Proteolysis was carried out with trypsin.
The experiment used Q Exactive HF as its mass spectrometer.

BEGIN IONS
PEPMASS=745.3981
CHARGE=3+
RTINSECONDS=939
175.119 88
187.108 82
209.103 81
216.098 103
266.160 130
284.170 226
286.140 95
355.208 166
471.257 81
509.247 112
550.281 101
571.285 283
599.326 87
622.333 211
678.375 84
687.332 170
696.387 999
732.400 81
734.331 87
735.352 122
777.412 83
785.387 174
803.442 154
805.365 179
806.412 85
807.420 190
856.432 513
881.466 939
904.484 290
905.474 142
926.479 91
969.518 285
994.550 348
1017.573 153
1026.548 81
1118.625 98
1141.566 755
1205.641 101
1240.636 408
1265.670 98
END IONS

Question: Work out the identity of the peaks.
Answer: {"284.17": "y2", "355.21": "y3", "599.33": "y5", "696.39": "y6", "881.47": "y8", "994.55": "y9", "1265.67": "y12", "216.10": "b2", "509.25": "b5", "622.33": "b6", "785.39": "b7", "856.43": "b8", "969.52": "b9", "1026.55": "b10", "1141.57": "b11", "571.29": "b11++", "1240.64": "b12", "266.16": "y2-H2O", "807.42": "y7-NH3", "209.10": "int. AH", "286.14": "int. IGD", "550.28": "int. PMLAH"}

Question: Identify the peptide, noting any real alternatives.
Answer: TNVGHIYAIGDVIGQPMLAHK [confident]

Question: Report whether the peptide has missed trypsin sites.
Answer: Missed sites: 0.

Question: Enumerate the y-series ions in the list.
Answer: y2, y3, y5, y6, y8, y9 and y12.

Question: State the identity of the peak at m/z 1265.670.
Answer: Peak m/z 1265.670 -> y12: the last 12 residues (GDVIGQPMLAHK), charge 1+.